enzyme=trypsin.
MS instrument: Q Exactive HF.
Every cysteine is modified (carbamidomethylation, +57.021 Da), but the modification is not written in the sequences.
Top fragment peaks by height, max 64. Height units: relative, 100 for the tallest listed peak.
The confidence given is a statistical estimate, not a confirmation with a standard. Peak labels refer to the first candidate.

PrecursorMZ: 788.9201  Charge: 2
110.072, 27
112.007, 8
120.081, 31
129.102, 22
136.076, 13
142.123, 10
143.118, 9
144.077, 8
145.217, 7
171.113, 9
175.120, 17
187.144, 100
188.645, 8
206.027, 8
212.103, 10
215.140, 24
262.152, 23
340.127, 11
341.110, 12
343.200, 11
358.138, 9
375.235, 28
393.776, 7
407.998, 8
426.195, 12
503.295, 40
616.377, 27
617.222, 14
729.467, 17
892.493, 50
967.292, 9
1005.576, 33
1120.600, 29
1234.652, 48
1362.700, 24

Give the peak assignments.
y1 at 175.120 | y2 at 262.152 | y3 at 375.235 | y4 at 503.295 | y5 at 616.377 | y6 at 729.467 | y7 at 892.493 | y8 at 1005.576 | y9 at 1120.600 | y10 at 1234.652 | y11 at 1362.700 | b2 at 215.140 | b3 at 343.200 | a2 at 187.144 | int QND at 358.138

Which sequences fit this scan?
TIQNDIM[Dioxidation]LLQLSR
Probability: 90%
Also possible: n/a

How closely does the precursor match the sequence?
The expected m/z is 788.9218, making the error -2.2 ppm.

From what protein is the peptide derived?
Cathepsin G (CTSG, P08311), residues 104 to 116.